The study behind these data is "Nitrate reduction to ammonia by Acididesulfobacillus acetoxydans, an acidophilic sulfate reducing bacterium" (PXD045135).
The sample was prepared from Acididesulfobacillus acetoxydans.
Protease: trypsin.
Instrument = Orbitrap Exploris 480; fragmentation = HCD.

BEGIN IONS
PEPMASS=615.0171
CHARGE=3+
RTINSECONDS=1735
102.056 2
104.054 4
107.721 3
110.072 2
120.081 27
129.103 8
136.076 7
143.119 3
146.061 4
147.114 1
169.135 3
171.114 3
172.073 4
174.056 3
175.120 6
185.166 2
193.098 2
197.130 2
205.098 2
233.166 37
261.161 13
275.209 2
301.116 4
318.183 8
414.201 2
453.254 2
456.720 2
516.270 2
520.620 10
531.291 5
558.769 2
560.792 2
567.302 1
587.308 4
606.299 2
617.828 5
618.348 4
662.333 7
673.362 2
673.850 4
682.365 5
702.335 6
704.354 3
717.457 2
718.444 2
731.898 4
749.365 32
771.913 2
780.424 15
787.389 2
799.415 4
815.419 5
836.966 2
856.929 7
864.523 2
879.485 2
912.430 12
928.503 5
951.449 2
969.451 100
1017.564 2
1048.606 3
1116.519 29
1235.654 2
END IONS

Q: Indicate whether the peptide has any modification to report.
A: No, there is none to report.

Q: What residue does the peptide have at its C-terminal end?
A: It is arginine (R).

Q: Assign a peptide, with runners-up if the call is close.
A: GLLPVQNELWKDKFR
Estimated confidence: high

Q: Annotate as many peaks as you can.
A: 175.12 = y1; 879.49 = y6; 1235.65 = y9; 682.37 = y10^2+; 731.90 = y11^2+; 780.42 = y12^2+; 520.62 = y12^3+; 836.97 = y13^2+; 171.11 = b2; 673.36 = y10-H2O^2+; 673.85 = y10-NH3^2+; 771.91 = y12-NH3^2+; 143.12 = a2; 102.06 = imm(E); 120.08 = imm(F)
Probable second peptide in the scan: IFGYSMNIER (2+, m/z 615.31): 261.16 = b2; 318.18 = b3; 531.29 = y4; 662.33 = y5; 749.37 = y6; 912.43 = y7; 969.45 = y8; 1116.52 = y9